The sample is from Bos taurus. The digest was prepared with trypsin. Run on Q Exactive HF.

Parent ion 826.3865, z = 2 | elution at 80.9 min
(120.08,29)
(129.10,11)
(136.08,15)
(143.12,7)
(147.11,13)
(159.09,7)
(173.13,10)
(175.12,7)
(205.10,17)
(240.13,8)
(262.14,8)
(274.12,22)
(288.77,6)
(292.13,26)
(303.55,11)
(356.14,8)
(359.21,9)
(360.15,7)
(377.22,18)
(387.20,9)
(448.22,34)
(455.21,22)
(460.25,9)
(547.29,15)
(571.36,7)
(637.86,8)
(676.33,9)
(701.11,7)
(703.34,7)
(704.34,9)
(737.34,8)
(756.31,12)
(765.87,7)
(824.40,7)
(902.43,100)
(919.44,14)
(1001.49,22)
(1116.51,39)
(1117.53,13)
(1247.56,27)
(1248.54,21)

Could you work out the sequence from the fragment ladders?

With a charge of 2+, the precursor at m/z 826.3865 amounts to 1650.758 Da as a neutral molecule.

Take water plus a proton (19.018) as the start and read the y series from the C-terminus:
y1 147.11: +128.09 = K
y2 262.14: +115.03 = D
y3 448.22: +186.08 = W
y4 547.29: +99.07 = V
y5 676.33: +129.04 = E
y7 902.43: +226.10 = a gap that could be E + P
y8 1001.49: +99.06 = V
y9 1116.51: +115.02 = D
y10 1247.56: +131.05 = M
From the end of the y ladder to the whole peptide (MH+): 404.21 = an unassigned stretch

b ions read from the N-terminal end; the starting point is a proton (1.007):
b2 205.10: +204.09 = a gap that could be F + G
b3 292.13: +87.03 = S

Between the cleavages of b 292.13 and y 1247.56, by the precursor mass: 113.08 = L/I

The steps fix [204.09]SLMDV[226.10]EVWDK, where a mass stands for residues that they leave open. Leu and Ile weigh the same, so both are written L.

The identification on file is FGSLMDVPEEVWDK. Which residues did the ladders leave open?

204.09: FG, 204.090 by calculation
226.10: PE, 226.095 by calculation
Total: 1650.760 Da calculated, 1650.758 Da from the precursor.

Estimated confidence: confident
Fragment ions: {"120.08": "imm(F)", "129.10": "y1-H2O", "147.11": "y1", "159.09": "imm(W)", "205.10": "b2", "262.14": "y2", "274.12": "b3-H2O", "292.13": "b3", "356.14": "internal PEE", "387.20": "b4-H2O", "448.22": "y3", "455.21": "internal VPEE", "547.29": "y4", "676.33": "y5", "902.43": "y7", "1001.49": "y8", "1116.51": "y9", "1247.56": "y10"}